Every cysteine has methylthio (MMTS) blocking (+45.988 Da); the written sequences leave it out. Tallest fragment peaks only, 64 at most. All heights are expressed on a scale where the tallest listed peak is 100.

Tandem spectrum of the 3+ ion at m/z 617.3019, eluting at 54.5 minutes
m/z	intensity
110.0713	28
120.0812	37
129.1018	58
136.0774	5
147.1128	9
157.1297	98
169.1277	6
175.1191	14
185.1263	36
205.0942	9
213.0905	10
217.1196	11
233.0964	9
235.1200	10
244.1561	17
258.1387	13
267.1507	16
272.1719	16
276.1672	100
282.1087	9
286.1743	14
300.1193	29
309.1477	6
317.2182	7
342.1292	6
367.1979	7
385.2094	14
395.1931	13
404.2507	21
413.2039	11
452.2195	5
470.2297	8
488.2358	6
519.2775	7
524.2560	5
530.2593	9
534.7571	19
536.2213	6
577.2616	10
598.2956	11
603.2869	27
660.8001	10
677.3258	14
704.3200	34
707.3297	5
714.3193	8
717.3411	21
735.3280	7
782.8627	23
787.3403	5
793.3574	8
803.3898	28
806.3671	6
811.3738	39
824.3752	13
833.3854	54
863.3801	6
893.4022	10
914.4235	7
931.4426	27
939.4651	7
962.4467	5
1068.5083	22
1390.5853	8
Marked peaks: 110.07 -> immonium H, 175.12 -> y1, 185.13 -> b2, 233.10 -> internal TM, 276.17 -> y2, 286.17 -> b3, 309.15 -> y5++, 342.13 -> internal PED, 413.20 -> internal VSPE, 524.26 -> b9++, 534.76 -> y9++, 603.29 -> y10++, 660.80 -> y11++, 704.32 -> y6, 717.34 -> y12++, 782.86 -> y13++, 803.39 -> y7, 824.38 -> y14-H2O++, 833.39 -> y14++, 914.42 -> y8-NH3, 931.44 -> y8, 1068.51 -> y9
Potential peptides:
- ALTMLDHHQVSPEDTR - very strong
Mods: none; Chemical formula: C77H124N24O27S; Species: Gallus gallus; Neutral mass: 1848.884 Da

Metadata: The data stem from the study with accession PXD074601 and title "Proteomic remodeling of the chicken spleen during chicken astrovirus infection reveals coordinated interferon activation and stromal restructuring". The sample derives from Gallus gallus. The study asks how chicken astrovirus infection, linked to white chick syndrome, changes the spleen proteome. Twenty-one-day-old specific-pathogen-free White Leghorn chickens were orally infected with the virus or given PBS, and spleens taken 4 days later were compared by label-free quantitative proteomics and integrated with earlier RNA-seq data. Recorded for this sample: strain: specific-pathogen-free White Leghorn; material: spleen; time: 4 days post-infection. Protease used: trypsin. What were the spectra measured on? Q Exactive.